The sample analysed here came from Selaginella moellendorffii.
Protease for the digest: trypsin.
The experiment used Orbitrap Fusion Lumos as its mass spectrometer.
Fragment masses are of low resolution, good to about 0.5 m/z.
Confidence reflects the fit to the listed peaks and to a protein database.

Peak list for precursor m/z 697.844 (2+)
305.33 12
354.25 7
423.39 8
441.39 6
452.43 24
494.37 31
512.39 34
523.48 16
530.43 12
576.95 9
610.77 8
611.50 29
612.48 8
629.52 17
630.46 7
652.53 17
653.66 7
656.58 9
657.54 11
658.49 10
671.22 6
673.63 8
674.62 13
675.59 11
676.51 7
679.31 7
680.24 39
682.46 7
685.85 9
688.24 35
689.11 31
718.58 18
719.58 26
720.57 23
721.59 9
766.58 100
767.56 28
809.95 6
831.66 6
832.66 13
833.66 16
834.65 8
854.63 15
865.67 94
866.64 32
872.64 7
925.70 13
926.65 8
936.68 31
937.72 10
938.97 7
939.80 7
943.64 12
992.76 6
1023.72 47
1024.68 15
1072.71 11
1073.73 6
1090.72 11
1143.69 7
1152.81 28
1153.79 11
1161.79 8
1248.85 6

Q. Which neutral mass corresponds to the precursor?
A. The m/z less the proton mass (1.00728), all multiplied by 2, is 1393.673 Da.

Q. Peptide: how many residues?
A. Residues: 13.

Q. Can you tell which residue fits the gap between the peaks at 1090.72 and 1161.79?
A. They sit 71.07 apart, and that matches alanine (A) (residue mass 71.04).

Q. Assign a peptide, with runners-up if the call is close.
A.
1. ELESAVNEAFASK, probability 99%

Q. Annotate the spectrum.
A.
mz,ion
305.33,y3
354.25,b3-H2O
441.39,b4-H2O
452.43,y4
512.39,b5-H2O or y10++
523.48,y5
530.43,b5
576.95,y11++
611.50,b6-H2O
612.48,b6-H2O 13C
629.52,b6
630.46,b6 13C
652.53,y6
653.66,y6 13C
766.58,y7
767.56,y7 13C
854.63,b8-H2O
865.67,y8
866.64,y8 13C
872.64,b8
925.70,b9-H2O
926.65,b9-H2O 13C
936.68,y9
937.72,y9 13C
943.64,b9
1023.72,y10
1024.68,y10 13C
1072.71,b10-H2O
1090.72,b10
1143.69,b11-H2O
1152.81,y11
1153.79,y11 13C
1161.79,b11

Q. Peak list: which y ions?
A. y3, y4, y5, y6, y7, y8, y9, y10 and y11.

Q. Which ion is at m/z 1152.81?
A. Ion: y11. m/z: 1152.81. Corresponds to the last 11 residues (ESAVNEAFASK), charge 1+.